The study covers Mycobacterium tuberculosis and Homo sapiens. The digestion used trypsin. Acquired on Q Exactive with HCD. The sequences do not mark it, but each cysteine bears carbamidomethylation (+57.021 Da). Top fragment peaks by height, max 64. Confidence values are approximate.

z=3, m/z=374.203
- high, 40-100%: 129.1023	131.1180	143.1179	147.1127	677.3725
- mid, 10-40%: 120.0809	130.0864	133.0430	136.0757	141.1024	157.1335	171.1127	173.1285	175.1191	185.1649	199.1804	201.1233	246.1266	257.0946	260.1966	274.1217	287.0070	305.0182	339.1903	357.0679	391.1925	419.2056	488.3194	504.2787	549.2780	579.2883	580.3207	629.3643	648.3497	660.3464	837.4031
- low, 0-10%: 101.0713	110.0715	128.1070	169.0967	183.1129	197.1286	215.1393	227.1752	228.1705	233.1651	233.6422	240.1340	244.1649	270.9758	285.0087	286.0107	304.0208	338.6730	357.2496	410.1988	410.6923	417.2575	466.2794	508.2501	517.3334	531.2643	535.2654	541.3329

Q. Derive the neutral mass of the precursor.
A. 1119.587 Da, which is the difference m/z − 1.00728 multiplied by 3.

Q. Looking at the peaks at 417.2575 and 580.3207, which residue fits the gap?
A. Spacing 163.0632 -> tyrosine (Y), residue mass 163.0633.

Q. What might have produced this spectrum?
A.
* AVLCPYNRK | 99%

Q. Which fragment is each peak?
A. 129.10 y1-H2O, 130.09 y1-NH3, 133.04 imm C(cam), 136.08 imm Y, 143.12 a2, 147.11 y1, 171.11 b2, 339.19 y5²⁺, 410.69 y6-NH3²⁺, 417.26 y3, 419.21 y6²⁺, 531.26 internal PYNR, 580.32 y4, 660.35 y5-NH3, 677.37 y5, 837.40 y6

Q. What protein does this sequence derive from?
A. Polymeric immunoglobulin receptor (PIGR, P01833, Homo sapiens), residues 368 to 376.

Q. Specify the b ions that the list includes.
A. b2.